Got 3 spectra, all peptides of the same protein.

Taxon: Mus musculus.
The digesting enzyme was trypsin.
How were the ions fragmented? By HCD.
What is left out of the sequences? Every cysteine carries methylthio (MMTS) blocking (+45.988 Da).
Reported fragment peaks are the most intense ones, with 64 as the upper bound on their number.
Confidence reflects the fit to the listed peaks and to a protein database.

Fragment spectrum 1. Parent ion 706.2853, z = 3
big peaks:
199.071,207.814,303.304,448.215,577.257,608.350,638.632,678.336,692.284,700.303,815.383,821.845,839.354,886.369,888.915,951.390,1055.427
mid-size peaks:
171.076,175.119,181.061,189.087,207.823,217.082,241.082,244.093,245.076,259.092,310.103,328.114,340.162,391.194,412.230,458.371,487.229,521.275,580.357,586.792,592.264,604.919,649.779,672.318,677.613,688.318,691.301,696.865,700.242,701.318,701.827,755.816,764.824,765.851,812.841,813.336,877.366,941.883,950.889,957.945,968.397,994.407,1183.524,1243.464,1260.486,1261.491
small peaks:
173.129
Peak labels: {"y1": 175.119, "a2": 189.087, "b2-H2O": 199.071, "b2": 217.082, "int. EE-H2O": 241.082, "int. EN": 244.093, "int. DE": 245.076, "int. EE": 259.092, "b3-H2O": 328.114, "y3": 391.194, "y4": 448.215, "y5": 577.257, "y10²⁺": 592.264, "y11²⁺": 649.779, "y12-H2O²⁺": 691.301, "y6": 692.284, "b6-H2O": 700.242, "y12²⁺": 700.303, "y13-H2O²⁺": 755.816, "y13²⁺": 764.824, "y14-H2O²⁺": 812.841, "y14-NH3²⁺": 813.336, "y14²⁺": 821.845, "y7": 839.354, "y15-H2O²⁺": 877.366, "y15²⁺": 886.369, "y16-H2O²⁺": 941.883, "y16²⁺": 950.889, "y16²⁺ 13C": 951.390, "y8": 968.397, "y17²⁺": 994.407, "y9": 1055.427, "y10": 1183.524, "b11-H2O": 1260.486, "b11-H2O 13C": 1261.491}
Plausible peptides: {"ESEENETDKSEFDEGSER": "99%"}

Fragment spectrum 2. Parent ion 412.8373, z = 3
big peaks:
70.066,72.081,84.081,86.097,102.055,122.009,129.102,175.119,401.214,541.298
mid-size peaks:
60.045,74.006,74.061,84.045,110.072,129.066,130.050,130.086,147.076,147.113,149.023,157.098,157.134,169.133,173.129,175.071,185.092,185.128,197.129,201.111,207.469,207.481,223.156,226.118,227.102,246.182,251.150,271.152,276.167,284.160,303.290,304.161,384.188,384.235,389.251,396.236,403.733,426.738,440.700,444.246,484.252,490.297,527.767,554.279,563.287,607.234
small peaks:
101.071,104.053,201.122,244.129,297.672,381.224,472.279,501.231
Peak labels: {"imm. P": 70.066, "imm. E-H2O": 84.045, "imm. K-NH3": 84.081, "imm. E": 102.055, "y1": 175.119, "y3²⁺": 201.111, "y2": 304.161, "y3-NH3": 384.188, "y3": 401.214, "b4": 501.231, "y5": 607.234}
Plausible peptides: {"KENEEGCPER": "98%"}

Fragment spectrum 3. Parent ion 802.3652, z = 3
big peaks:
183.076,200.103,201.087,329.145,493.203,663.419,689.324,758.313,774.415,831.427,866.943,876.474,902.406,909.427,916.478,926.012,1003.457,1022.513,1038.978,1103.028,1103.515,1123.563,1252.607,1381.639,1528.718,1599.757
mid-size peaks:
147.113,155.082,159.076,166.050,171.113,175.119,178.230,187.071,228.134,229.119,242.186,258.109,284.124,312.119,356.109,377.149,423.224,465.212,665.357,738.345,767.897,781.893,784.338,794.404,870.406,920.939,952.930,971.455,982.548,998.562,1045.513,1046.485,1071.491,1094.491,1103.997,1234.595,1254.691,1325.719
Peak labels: {"y1": 147.113, "int. TG": 159.076, "b2-NH3": 183.076, "b2": 200.103, "int. EA": 201.087, "int. ID": 229.119, "int. QE": 258.109, "b3-NH3": 312.119, "b3": 329.145, "int. TGM(ox)A": 377.149, "y3": 423.224, "y5": 665.357, "y6": 794.404, "y15-CH4SO²⁺": 870.406, "y15²⁺": 902.406, "y7": 909.427, "y16-CH4SO²⁺": 920.939, "y16²⁺": 952.930, "y17-CH4SO²⁺": 971.455, "y17²⁺": 1003.457, "y8": 1022.513, "y18²⁺": 1038.978, "y19-H2O²⁺": 1094.491, "y9": 1123.563, "y10-H2O": 1234.595, "y10": 1252.607, "y11": 1381.639, "y12": 1528.718, "y13": 1599.757}
Plausible peptides: {"AQEATTGM(ox)AFEETIDENKFEK": "99%"}
Another precursor seems to contribute: INSQLVAQQVAQQYATPPPPKK, 3+, precursor 802.78. Ions: b2 228.134, y6 663.419, y9 998.562, y11 1254.691, y12 1325.719

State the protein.
17S U2 SnRNP complex component HTATSF1 (Htatsf1, Q8BGC0).

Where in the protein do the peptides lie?
AQEATTGMAFEETIDENKFEK (414-434), KENEEGCPER (471-480), ESEENETDKSEFDEGSER (589-606).

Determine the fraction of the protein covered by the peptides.
Residues covered: 49; residues in the protein: 757; coverage: 6%.